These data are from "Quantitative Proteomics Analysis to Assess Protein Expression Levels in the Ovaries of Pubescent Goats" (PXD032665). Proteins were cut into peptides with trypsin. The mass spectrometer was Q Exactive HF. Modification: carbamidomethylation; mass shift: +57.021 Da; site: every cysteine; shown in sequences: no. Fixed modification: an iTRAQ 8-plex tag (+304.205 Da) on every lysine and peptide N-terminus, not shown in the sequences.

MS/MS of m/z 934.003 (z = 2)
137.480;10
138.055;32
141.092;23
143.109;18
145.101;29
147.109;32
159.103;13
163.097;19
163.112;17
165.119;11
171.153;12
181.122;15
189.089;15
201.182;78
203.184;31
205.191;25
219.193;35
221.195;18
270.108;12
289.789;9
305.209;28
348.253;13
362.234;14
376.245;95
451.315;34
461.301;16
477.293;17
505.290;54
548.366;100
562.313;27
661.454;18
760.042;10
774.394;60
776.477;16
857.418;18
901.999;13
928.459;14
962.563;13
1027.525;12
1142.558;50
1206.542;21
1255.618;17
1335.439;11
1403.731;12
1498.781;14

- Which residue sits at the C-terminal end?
  K, lysine.

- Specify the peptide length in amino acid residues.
  12 residues long.

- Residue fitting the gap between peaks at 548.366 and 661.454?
  The spacing of 113.088 matches leucine or isoleucine (L/I), whose residue mass is 113.084.

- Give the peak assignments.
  {"internal GPD": 270.11, "cleaved tag": 305.21, "a1": 348.25, "b1": 376.25, "y1": 451.32, "a2": 477.29, "b2": 505.29, "y2": 548.37, "b3": 562.31, "y3": 661.45, "b5": 774.39, "y4": 776.48, "precursor-CH4SO^2": 902.00, "b7-CH4SO": 928.46, "b8-CH4SO": 1027.53, "b9-CH4SO": 1142.56, "b9": 1206.54}

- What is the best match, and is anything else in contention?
  AEGPDM(ox)AVDLPK (prob. 99%)

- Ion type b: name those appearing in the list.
  b1, b2, b3, b5 and b9.

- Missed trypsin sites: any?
  Missed cleavages: none.

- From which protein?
  AHNAK nucleoprotein (AHNAK, A0A452EQJ4), residues 3106 to 3117 (shared; other genes: 1).

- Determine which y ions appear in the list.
  y1, y2, y3 and y4.